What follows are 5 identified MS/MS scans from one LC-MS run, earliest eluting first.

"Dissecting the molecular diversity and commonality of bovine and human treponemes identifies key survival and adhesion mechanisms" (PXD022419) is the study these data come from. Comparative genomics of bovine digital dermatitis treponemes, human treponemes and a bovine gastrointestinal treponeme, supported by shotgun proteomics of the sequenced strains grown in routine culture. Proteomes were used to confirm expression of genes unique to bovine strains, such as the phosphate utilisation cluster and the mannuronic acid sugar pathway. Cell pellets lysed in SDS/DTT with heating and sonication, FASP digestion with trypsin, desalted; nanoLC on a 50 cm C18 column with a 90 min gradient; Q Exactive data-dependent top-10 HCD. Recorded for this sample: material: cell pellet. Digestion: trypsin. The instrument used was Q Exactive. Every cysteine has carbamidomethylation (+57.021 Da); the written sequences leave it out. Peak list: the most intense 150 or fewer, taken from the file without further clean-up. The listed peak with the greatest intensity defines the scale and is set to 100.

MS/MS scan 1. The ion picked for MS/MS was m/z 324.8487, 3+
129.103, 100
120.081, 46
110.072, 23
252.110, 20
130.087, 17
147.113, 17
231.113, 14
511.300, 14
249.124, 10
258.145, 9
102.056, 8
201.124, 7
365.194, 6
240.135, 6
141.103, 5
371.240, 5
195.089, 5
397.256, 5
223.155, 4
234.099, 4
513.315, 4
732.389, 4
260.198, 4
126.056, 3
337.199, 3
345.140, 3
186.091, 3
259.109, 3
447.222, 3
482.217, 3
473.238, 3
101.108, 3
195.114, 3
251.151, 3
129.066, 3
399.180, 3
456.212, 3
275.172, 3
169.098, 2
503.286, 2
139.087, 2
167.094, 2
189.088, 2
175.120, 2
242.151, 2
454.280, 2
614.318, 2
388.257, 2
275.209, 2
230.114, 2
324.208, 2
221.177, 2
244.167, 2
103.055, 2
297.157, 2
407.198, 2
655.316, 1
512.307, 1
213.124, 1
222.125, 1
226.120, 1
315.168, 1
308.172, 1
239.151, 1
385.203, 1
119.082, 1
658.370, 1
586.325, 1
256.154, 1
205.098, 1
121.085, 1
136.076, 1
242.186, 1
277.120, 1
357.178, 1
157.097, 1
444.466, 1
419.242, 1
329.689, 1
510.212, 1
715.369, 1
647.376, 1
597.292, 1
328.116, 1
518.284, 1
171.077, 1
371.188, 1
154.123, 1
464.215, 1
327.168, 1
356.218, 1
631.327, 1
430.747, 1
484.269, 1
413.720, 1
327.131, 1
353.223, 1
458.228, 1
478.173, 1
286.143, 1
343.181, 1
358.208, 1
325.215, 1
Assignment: GKEFGGHIK
Assignment confidence: 0.99
Peak labels: 129.10 [y1-H2O]; 120.08 [immonium F]; 110.07 [immonium H]; 252.11 [int GGH]; 130.09 [y1-NH3]; 147.11 [y1]; 511.30 [y5]; 102.06 [immonium E]; 365.19 [int GGHI]; 397.26 [y3]; 260.20 [y2]; 101.11 [immonium K]; 399.18 [int FGGH]; 169.10 [b2-NH3]; 454.28 [y4]; 297.16 [b3-H2O]; 512.31 [y5 M+1]; 315.17 [b3]; 308.17 [int GHI]; 385.20 [y7-H2O++]; 658.37 [y6]; 256.15 [y5++]; 121.09 [immonium F M+1]; 329.69 [y6++]; 413.72 [b8++]
Probable second peptide in the scan: IKTQDLQK, 3+, precursor 325.20. Ions: 242.19 [b2]; 275.17 [y2]; 388.26 [y3]; 503.29 [y4]; 586.33 [b5]; 732.39 [y6]

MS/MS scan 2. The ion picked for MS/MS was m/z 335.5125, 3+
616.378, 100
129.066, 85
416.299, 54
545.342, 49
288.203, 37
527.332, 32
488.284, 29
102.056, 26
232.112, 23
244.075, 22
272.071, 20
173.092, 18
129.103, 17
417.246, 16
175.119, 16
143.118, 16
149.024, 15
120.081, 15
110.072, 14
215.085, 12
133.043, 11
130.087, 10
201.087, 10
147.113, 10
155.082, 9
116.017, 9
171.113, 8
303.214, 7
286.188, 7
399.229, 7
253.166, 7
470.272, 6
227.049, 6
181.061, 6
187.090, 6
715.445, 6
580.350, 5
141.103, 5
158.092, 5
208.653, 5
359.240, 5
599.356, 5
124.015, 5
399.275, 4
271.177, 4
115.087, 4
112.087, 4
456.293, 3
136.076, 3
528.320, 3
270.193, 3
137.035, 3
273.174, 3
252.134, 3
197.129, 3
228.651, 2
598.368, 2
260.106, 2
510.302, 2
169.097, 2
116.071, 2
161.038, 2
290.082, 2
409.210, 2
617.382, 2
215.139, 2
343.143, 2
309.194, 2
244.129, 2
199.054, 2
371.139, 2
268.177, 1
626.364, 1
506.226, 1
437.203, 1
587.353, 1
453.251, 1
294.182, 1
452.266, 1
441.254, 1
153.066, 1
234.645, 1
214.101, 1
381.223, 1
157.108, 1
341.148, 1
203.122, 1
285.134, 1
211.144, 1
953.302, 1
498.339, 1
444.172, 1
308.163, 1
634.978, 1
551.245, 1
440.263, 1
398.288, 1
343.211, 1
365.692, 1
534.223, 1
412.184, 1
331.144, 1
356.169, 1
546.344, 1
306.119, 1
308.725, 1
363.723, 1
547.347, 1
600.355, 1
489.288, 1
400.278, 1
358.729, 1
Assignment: ECVAELRK
Assignment confidence: 0.99
Peak labels: 616.38 [y5]; 416.30 [y3]; 545.34 [y4]; 527.33 [y4-H2O]; 102.06 [a1]; 272.07 [b2-H2O]; 129.10 [y1-H2O]; 133.04 [immonium C(cam)]; 130.09 [y1-NH3]; 147.11 [y1]; 303.21 [y2]; 286.19 [y2-NH3]; 470.27 [int AELR]; 715.45 [y6]; 208.65 [y3++]; 599.36 [y5-NH3]; 399.28 [y3-NH3]; 112.09 [immonium R-NH3]; 528.32 [y4-NH3]; 273.17 [y4++]; 598.37 [y5-H2O]; 290.08 [b2]; 617.38 [y5 M+1]; 371.14 [b3-H2O]; 398.29 [y3-H2O]; 331.14 [int CVA]; 546.34 [y4 M+1]; 547.35 [y4 M+2]; 600.36 [y5-NH3 M+1]; 400.28 [y3-NH3 M+1]

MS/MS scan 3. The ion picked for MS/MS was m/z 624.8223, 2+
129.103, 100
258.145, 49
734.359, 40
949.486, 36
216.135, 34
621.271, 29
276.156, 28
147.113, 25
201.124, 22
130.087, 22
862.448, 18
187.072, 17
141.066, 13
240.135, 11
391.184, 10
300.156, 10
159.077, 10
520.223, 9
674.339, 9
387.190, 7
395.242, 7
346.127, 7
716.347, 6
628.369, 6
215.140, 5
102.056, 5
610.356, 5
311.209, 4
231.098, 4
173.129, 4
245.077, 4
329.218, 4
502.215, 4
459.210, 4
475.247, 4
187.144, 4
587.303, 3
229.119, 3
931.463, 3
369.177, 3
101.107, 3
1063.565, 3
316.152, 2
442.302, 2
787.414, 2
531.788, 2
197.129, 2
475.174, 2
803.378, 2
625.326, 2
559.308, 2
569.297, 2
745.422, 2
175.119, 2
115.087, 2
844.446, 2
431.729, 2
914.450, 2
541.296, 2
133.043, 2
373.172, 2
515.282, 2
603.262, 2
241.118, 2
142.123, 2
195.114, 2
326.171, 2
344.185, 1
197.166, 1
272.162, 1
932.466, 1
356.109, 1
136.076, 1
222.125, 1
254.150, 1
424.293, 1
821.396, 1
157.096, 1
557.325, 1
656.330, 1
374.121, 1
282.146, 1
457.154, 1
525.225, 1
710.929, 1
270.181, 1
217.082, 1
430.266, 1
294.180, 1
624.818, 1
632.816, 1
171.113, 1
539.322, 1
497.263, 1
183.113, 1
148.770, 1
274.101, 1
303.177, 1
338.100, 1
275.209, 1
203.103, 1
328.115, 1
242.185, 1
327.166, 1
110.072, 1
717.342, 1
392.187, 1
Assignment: ADISKLTEDEK
Assignment confidence: 0.99
Peak labels: 129.10 [y1-H2O]; 258.15 [b5++]; 734.36 [y6]; 949.49 [y8]; 216.14 [int SK]; 621.27 [y5]; 276.16 [y2]; 147.11 [y1]; 201.12 [int IS]; 130.09 [y1-NH3]; 862.45 [y7]; 187.07 [b2]; 391.18 [y3]; 300.16 [b3]; 159.08 [a2]; 520.22 [y4]; 387.19 [b4]; 346.13 [int TED]; 716.35 [y6-H2O]; 628.37 [b6]; 215.14 [int LT]; 102.06 [immonium E]; 610.36 [b6-H2O]; 311.21 [int ISK-H2O]; 231.10 [int TE]; 173.13 [int IS-CO]; 245.08 [int ED]; 329.22 [int ISK]; 502.22 [y4-H2O]; 459.21 [int LTED]; 475.25 [y8++]; 187.14 [int LT-CO]; 229.12 [int DI]; 369.18 [b4-H2O]; 101.11 [immonium K]; 316.15 [int DIS]; 442.30 [int ISKL]; 531.79 [y9++]; 197.13 [int LT-H2O]; 844.45 [y7-H2O]; 431.73 [y7++]; 373.17 [y3-H2O]; 515.28 [b5]; 603.26 [y5-H2O]; 326.17 [int LTE-H2O]; 344.19 [int LTE]; 272.16 [a3]; 356.11 [int EDE-H2O]; 374.12 [int EDE]; 282.15 [b3-H2O]; 217.08 [int ED-CO]; 430.27 [int SKLT]; 624.82 [precursor++]; 183.11 [int IS-H2O]; 203.10 [int TE-CO]; 328.12 [int TED-H2O]; 242.19 [int KL]; 392.19 [y3 M+1]

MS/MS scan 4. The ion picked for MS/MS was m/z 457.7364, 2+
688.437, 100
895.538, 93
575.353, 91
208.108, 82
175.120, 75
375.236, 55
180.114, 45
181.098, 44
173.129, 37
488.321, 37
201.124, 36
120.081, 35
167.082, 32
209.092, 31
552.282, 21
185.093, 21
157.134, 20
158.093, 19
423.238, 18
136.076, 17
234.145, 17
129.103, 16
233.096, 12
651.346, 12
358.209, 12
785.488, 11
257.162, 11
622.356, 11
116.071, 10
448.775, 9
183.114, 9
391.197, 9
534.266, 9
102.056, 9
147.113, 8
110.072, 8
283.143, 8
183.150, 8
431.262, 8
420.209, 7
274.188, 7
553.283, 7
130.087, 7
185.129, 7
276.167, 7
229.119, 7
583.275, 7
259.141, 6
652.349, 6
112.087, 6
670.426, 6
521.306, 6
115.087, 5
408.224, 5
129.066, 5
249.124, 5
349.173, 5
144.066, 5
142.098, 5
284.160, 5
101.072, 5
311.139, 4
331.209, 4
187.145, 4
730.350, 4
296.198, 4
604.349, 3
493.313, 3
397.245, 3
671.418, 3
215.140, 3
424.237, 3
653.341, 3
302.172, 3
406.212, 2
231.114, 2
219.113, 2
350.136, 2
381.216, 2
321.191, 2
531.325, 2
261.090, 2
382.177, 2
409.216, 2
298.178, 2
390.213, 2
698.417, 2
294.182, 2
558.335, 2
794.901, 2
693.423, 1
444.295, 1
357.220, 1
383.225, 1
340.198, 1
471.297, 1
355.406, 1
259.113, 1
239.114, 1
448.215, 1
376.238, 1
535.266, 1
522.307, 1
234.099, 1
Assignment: LAFYADSK
Assignment confidence: 0.90
Peak labels: 120.08 [immonium F]; 157.13 [a2]; 136.08 [immonium Y]; 234.15 [y2]; 129.10 [y1-H2O]; 147.11 [y1]; 420.21 [y4]; 130.09 [y1-NH3]; 185.13 [b2]; 583.28 [y5]; 349.17 [y3]; 730.35 [y6]

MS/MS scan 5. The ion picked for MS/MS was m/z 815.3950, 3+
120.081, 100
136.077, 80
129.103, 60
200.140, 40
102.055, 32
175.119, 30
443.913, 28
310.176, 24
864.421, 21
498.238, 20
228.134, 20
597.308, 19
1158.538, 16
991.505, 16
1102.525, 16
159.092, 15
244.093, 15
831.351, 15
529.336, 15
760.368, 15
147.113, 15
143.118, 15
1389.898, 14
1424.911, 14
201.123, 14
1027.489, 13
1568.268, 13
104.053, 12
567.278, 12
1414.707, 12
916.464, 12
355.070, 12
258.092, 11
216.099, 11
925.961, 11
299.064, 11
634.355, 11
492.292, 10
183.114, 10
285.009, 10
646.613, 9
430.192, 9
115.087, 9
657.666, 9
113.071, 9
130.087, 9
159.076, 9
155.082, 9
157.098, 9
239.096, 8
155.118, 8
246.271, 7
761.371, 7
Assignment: GDKEDATNLVEGLDAGVYVGMYK
Assignment confidence: 0.90
Peak labels: 136.08 [immonium Y]; 129.10 [y1-H2O]; 102.06 [immonium E]; 310.18 [y2]; 498.24 [y4]; 228.13 [int AGV]; 597.31 [y5]; 1102.53 [y10]; 244.09 [int DAG]; 831.35 [b8]; 760.37 [y6]; 147.11 [y1]; 104.05 [immonium M]; 916.46 [y8]; 430.19 [b4]; 130.09 [y1-NH3]; 761.37 [y6 M+1]